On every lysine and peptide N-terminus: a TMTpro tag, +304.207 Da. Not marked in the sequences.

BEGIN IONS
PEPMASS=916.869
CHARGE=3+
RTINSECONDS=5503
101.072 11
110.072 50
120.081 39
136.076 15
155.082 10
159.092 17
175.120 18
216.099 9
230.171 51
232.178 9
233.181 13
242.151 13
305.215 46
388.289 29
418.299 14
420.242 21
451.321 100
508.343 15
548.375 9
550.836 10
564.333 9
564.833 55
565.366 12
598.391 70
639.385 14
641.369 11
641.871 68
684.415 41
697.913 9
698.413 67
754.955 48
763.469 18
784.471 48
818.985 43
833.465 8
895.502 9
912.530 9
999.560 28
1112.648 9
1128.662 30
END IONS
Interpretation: DKFEPGILQLSQWFK (99%)
Mods: only the fixed ones
Theoretical neutral mass: 2747.5832 Da
Bonds covered: 11 of 14
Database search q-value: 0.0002
Protein's organism: Mus musculus
Order taken from the database: K2-E4, P5-G6
Fragment matches: 101.072 -> immonium Q, 120.081 -> immonium F, 155.082 -> int(PG), 159.092 -> immonium W, 216.099 -> int(SQ), 242.151 -> int(LQ), 305.215 -> tag ion, 420.242 -> b1+, 451.321 -> y1+, 564.833 -> b4++, 598.391 -> y2+, 641.871 -> b6++, 698.413 -> b7++, 754.955 -> b8++, 784.471 -> y3+, 818.985 -> b9++, 895.502 -> y4-NH3+, 912.530 -> y4+, 999.560 -> y5+, 1112.648 -> y6+, 1128.662 -> b4+

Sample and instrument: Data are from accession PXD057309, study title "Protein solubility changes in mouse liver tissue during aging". Sample organism: Mus musculus. Conditions of this sample: run type: fraction series; material: liver; fraction: 22. The digesting enzyme was trypsin. MS instrument: Orbitrap Exploris 480 | fragmentation: HCD.